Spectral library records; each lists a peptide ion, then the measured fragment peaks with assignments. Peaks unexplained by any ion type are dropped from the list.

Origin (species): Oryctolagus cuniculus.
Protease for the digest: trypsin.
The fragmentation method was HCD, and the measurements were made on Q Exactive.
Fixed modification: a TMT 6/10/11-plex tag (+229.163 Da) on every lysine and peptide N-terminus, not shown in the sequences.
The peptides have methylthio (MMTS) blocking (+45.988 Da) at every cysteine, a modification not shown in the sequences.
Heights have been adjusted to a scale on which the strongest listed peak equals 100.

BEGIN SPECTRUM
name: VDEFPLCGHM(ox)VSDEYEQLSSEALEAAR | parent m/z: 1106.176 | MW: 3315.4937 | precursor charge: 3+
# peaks
(110.072 100) [imm. H]
(175.119 17) [y1]
(211.143 7) [internal-PL]
(230.170 13) [cleaved tag]
(317.193 14) [y3]
(444.264 17) [b2]
(573.308 13) [b3]
(637.297 17) [b9^2]
(720.374 26) [b4]
(846.430 9) [y8]
(930.511 18) [b6]
(933.463 18) [y9]
(1136.528 25) [b8]
(1157.573 12) [y11-NH3]
(1174.593 8) [y11]
(1466.706 11) [y13]
(1797.811 16) [y16]
END SPECTRUM
Posterior probability: 99%